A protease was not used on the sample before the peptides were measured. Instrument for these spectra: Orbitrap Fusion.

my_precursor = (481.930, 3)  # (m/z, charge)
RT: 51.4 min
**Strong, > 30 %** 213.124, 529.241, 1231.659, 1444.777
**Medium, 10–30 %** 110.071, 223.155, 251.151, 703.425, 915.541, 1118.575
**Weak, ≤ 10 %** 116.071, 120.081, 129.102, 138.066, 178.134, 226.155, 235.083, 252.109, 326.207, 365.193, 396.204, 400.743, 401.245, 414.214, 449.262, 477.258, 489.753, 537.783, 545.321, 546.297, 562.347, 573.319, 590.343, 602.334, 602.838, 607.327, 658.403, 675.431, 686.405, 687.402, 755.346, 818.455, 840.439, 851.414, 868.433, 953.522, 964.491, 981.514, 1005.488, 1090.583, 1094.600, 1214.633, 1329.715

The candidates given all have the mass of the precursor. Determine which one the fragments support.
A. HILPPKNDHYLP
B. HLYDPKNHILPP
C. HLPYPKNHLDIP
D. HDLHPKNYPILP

Choose B, HLYDPKNHILPP. Matched b and y ion counts: 3 for A, 11 for B, 2 for C and 2 for D.

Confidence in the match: 99%
Ion assignments:
- 1231.66: b10
- 213.12: y2
- 529.24: b4
- 915.54: y8
- 223.16: a2
- 110.07: immonium H
- 251.15: b2
- 703.43: int(PKNHIL)
- 1118.58: b9
- 116.07: y1
- 590.34: int(PKNHI)
- 1090.58: a9
- 396.20: b3-H2O
- 1005.49: b8
- 1214.63: b10-NH3
- 477.26: int(PKNH)
- 252.11: int(NH)
- 868.43: b7
- 365.19: int(NHI)
- 414.21: b3
- 607.33: b10-H2O++
- 840.44: a7
- 226.16: int(PK)
- 326.21: y3